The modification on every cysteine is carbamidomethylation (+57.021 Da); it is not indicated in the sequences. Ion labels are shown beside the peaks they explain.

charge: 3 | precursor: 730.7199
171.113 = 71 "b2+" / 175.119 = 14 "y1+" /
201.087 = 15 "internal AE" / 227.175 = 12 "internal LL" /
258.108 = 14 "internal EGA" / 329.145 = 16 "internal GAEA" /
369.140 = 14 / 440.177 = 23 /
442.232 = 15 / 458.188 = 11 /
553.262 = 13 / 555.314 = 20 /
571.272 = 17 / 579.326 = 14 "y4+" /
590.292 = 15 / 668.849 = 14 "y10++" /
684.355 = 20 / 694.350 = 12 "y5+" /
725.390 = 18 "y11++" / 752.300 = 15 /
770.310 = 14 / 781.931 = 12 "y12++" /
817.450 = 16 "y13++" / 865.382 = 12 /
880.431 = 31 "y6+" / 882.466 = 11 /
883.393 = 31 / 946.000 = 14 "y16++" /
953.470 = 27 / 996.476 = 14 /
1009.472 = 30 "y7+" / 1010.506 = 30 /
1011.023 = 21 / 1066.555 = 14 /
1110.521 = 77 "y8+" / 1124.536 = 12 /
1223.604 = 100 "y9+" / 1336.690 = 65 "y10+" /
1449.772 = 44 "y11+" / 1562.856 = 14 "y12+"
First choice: AVEGAEALLILTEWDEFKR 0.99
Calculated mass: 2189.1368 Da
Mass error: +0.5 ppm
Cleavages seen: 13 of 18
Taxon: Aquifex aeolicus
Precursor neutral mass: 2189.138 Da
Likely interfering peptide: HWDETTLLQISYLWEQK (3+), giving y4+ 590.29, b6+ 770.31, b7+ 883.39, y7+ 953.47, b8+ 996.48, y8+ 1066.56, b9+ 1124.54

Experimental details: organism=Aquifex aeolicus. The sample: strain: VF5; material: cells; medium: SME mineral medium with H2/CO2 and thiosulfate; time: late exponential phase; extract: soluble fraction. The protease used was trypsin. Peptides were fragmented with HCD and the spectra were recorded on Q Exactive.